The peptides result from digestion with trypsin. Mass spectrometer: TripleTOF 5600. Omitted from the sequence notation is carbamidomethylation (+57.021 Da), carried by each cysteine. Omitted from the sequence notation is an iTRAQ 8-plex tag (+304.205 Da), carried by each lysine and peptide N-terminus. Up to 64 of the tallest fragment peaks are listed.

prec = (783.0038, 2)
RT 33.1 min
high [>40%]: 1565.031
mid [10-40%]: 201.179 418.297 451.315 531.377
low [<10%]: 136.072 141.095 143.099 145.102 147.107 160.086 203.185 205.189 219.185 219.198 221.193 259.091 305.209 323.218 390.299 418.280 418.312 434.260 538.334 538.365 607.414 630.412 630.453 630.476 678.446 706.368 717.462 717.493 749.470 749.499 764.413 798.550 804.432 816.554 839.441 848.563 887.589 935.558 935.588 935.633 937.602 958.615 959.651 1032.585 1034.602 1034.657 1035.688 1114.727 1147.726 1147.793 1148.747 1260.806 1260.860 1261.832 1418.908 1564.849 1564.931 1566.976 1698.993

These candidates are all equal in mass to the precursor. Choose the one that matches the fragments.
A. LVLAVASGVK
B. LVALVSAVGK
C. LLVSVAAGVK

LLVSVAAGVK, choice C. Matched b and y ions by option: 8 for A, 8 for B and 16 for C.

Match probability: 99%
Marked peaks: 451.315 y1 | 607.414 y3 | 678.446 y4 | 749.470 y5 | 848.563 y6 | 935.588 y7 | 1034.657 y8 | 1147.726 y9 | 418.297 b1 | 531.377 b2 | 630.453 b3 | 717.493 b4 | 816.554 b5 | 887.589 b6 | 958.615 b7 | 1114.727 b9 | 798.550 b5-H2O | 390.299 a1 | 1565.031 parent